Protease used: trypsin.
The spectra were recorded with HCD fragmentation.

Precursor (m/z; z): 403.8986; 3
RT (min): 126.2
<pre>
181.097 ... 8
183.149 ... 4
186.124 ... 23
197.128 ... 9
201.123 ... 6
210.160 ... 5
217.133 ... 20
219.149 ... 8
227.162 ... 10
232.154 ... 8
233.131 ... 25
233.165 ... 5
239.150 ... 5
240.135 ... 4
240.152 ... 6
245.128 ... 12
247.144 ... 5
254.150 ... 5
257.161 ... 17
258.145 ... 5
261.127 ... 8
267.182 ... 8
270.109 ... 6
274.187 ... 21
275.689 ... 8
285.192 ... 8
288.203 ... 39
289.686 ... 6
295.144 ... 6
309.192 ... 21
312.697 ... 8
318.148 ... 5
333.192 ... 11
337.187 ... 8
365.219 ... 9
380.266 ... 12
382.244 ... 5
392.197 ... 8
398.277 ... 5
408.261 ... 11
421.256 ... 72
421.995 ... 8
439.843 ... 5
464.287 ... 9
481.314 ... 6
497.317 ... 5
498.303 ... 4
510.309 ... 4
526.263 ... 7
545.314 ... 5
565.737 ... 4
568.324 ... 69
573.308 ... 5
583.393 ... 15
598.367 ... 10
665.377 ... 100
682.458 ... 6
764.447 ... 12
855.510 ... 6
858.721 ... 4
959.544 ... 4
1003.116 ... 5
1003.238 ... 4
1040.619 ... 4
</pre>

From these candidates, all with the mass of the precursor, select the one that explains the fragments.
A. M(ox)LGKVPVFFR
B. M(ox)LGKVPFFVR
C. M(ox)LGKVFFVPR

Result: B, M(ox)LGKVPFFVR. Matched b and y ion counts: 7 for A, 9 for B and 7 for C.

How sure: 0.99
Identified fragments: 665.38 = y5, 421.26 = y3, 568.32 = y4, 233.13 = a2, 186.12 = GK internal, 274.19 = y2, 217.13 = PF-CO internal, 257.16 = y2-NH3, 245.13 = PF internal, 764.45 = y6, 333.19 = y5++, 197.13 = b2-CH4SO, 392.20 = PFF internal, 219.15 = FV-CO internal, 261.13 = b2, 285.19 = GKV internal, 481.31 = b5-CH4SO, 295.14 = FF internal, 247.14 = FV internal, 254.15 = b3-CH4SO, 318.15 = b3, 545.31 = b5, 398.28 = LGKV internal, 382.24 = b4-CH4SO